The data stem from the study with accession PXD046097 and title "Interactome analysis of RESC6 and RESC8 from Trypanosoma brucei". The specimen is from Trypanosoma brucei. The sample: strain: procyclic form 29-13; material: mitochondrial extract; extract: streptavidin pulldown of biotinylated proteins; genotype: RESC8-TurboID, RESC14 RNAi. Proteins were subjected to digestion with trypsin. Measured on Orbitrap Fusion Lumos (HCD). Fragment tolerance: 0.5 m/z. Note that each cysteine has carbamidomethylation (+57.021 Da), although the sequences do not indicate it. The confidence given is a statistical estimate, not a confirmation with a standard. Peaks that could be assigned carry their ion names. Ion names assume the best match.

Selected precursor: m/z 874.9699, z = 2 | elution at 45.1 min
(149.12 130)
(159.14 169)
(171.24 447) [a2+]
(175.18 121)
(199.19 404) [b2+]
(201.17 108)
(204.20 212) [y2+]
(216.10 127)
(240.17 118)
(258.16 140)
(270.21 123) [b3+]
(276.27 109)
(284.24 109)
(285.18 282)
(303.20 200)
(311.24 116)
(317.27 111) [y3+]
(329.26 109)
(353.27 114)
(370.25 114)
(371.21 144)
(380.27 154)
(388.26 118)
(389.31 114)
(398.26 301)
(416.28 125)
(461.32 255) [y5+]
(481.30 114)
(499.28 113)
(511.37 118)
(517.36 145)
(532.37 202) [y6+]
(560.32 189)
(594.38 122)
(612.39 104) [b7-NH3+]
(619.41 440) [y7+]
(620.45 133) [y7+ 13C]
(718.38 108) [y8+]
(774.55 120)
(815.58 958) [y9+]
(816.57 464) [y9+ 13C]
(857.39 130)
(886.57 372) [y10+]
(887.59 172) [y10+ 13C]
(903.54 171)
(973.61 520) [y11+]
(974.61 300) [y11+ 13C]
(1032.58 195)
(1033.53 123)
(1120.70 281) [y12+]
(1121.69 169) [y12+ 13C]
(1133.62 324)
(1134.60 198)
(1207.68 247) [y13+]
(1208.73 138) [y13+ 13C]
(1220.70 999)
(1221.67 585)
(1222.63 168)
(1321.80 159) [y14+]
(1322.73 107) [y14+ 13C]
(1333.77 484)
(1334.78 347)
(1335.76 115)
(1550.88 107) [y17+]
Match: VVAGTNSFSAPVSAGSIGK, probability 0.99
Mods: none
Elemental formula: C76H125N21O26
Calculated mass: 1747.9105 Da
Error: +8.4 ppm
Cleavages seen: 14 of 18
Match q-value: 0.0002
Observed mass: 1747.925 Da
Order taken from the database: G4-T5, G15-S16, G18-K19